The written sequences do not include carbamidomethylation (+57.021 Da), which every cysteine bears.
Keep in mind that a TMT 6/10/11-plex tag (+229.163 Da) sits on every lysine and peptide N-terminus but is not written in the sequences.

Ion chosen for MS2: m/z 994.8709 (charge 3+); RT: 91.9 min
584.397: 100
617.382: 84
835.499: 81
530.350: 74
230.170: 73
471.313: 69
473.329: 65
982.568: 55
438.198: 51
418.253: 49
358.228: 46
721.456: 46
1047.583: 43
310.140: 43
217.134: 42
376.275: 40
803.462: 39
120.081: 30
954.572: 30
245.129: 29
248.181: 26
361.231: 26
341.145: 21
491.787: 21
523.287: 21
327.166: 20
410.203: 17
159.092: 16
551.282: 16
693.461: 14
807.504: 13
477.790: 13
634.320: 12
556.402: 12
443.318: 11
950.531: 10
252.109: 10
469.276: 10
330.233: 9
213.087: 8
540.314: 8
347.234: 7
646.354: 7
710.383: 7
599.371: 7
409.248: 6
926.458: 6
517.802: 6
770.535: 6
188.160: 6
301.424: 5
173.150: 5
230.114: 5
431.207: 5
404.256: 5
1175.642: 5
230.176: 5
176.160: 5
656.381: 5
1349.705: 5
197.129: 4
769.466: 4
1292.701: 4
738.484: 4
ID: QLLHNFPPDQLTSSGAPFWSGPK (confident)
Modifications: only the fixed ones
Calculated mass: 2981.5805 Da
Cleavages seen: 18 of 22
Protein match: Ubiquitin-like modifier-activating enzyme 1 (Uba1, Q02053)
Position in protein: 724-746
Protein's organism: Mus musculus
Observed mass: 2981.591 Da
Order taken from the database: P8-D9, L11-T12, G15-A16
Peak annotations: 120.08 F immonium; 159.09 W immonium; 213.09 PD internal; 217.13 FP-CO internal; 230.17 cleaved tag; 245.13 FP internal; 252.11 HN internal; 310.14 PPD internal; 330.23 a1; 341.15 PDQ internal; 358.23 b1; 361.23 b4++; 376.28 y1; 409.25 b5-H2O++; 418.25 b5++; 431.21 PFW internal; 438.20 PPDQ internal; 443.32 a2; 471.31 b2; 473.33 y2; 491.79 b6++; 530.35 y3; 540.31 b7++; 551.28 PPDQL internal; 556.40 a3; 584.40 b3; 599.37 y4-H2O; 617.38 y4; 646.35 b9++; 693.46 a4; 710.38 b10++; 721.46 b4; 803.46 y5; 807.50 a5; 835.50 b5; 950.53 y6; 954.57 a6; 982.57 b6; 1047.58 y7; 1175.64 y9; 1349.71 y11

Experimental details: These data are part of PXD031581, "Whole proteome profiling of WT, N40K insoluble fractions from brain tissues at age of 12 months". The sample under study is from Mus musculus. Sample details: run type: fraction series; material: hippocampus; time: 12 months of age; extract: RIPA-insoluble fraction (8 M urea, 2% SDS); tmt mix: wild type and N40K transgenic; fraction: 29. Proteolysis: trypsin. Instrument used: Q Exactive HF. Fragmentation used: HCD.